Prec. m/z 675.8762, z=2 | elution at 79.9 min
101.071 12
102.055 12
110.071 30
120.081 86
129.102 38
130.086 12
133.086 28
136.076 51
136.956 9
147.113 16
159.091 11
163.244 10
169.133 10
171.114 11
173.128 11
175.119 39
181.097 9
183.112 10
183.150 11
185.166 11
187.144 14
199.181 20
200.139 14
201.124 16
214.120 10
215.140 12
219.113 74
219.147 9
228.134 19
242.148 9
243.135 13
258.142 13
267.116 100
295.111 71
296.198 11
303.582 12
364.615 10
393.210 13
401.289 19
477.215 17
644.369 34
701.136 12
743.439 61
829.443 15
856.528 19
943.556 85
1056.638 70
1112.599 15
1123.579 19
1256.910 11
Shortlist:
  YMLSIVQDILR 99%
Modifications: none | Theoretical neutral mass: 1349.7377 Da | Share of listed intensity explained: 52% | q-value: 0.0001 | Precursor neutral mass: 1349.738 Da | Order not shown by the fragments: Y1-M2, Q7-D8
Peaks accounted for:
101.071 → immonium Q
136.076 → immonium Y
173.128 → int LS-CO
175.119 → y1
183.112 → int LS-H2O
200.139 → int VQ-CO
201.124 → int LS
228.134 → int VQ
267.116 → a2
295.111 → b2
401.289 → y3
477.215 → b4-H2O
644.369 → y5
743.439 → y6
856.528 → y7
943.556 → y8
1056.638 → y9

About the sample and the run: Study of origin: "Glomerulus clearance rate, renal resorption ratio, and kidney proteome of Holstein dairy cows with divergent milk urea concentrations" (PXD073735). organism=Bos taurus. Sample conditions: strain: German Holstein; material: kidney cortex and medulla; medium: total mixed ration, 15% crude protein. The digestion used trypsin. Measurements were performed with Q Exactive HF as the instrument.